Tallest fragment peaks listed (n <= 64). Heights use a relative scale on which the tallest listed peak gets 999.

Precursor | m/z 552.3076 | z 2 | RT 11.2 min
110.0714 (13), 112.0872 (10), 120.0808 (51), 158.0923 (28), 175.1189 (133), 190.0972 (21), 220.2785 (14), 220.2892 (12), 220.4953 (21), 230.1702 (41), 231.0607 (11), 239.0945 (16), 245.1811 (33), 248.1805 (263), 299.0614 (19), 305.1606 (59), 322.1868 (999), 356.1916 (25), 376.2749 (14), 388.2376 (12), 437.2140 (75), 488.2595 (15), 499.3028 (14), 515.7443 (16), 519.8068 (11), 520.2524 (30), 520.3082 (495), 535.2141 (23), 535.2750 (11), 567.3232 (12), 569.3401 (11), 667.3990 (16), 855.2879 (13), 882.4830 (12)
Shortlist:
1. [TMT6plex]-SAM[Oxidation]PVPTR (prob. 90%)
Formula: C44[13C]4H83N12[15N]O14S; Theoretical neutral mass: 1102.6008 Da; Precursor error: -0.1 ppm; Matched intensity: 31%; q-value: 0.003; Protein: Outer membrane protein beta-barrel domain-containing protein (DQK91_00425, A0A6P1ZMB0); Protein positions: 126-133; Measured neutral mass: 1102.601 Da; Residues whose order the peaks leave open: S1-A2, P4-T7
Fragment ions: 175.1189 is y1 +R | 569.3401 is y5 | 388.2376 is b2 +[TMT6plex]-SA | 535.2750 is b3 +M[Oxidation] | 158.0923 is y1-17 | 356.1916 is y3-17 | 667.3990 is b5-64 | 520.3082 is parent-64^2 | 112.0872 is imm(R-17) | 230.1702 is tag ion

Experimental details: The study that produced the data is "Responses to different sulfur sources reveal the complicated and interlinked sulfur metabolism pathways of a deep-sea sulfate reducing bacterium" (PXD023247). Sample species: Oceanidesulfovibrio marinus. Experimental condition: run type: fraction series; strain: CS1; material: cells. The digest was prepared with trypsin. The instrument in this experiment was Q Exactive Plus; ions were fragmented by HCD.